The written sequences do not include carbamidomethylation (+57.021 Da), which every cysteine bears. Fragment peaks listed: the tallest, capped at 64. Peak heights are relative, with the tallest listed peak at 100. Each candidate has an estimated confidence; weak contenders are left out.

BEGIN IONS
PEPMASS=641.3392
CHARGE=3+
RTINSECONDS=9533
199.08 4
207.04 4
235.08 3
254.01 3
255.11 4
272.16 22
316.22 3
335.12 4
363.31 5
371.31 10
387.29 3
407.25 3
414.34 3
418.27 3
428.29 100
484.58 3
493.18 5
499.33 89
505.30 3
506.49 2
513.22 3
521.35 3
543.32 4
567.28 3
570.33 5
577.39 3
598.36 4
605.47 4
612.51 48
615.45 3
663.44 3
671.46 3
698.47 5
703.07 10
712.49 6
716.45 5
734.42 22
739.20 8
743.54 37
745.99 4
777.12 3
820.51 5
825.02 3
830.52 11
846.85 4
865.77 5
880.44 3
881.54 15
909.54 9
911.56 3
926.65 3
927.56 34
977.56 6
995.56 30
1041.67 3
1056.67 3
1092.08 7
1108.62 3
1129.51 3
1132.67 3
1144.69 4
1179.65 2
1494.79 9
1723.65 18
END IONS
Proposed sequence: PHGDLLTFNPSMLAGVPR (99%)
Mods: none; Calculated monoisotopic mass: 1920.9880 Da; Share of listed intensity explained: 73%; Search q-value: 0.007; Measured neutral mass: 1920.996 Da
Peaks accounted for: 235.08 is b2; 255.11 is y2-17; 272.16 is y2; 371.31 is y3; 407.25 is b4; 428.29 is y4; 499.33 is y5; 521.35 is y10^2+; 612.51 is y6; 615.45 is b6-18; 712.49 is b13^2+; 716.45 is b7-18; 734.42 is b7; 743.54 is y7; 830.52 is y8; 881.54 is b8; 909.54 is y9-18; 927.56 is y9; 977.56 is b9-18; 995.56 is b9; 1041.67 is y10; 1179.65 is b11; 1494.79 is b14

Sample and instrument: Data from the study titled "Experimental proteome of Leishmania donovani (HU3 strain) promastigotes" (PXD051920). The origin of the sample is Leishmania donovani. Conditions of this sample: strain: HU3; material: promastigote cells; time: mid-logarithmic growth phase; medium: RPMI with 10% fetal bovine serum and hemin. Proteolysis: trypsin. Spectra from LTQ Orbitrap Velos. Expect fragment mass errors of up to 0.5 m/z.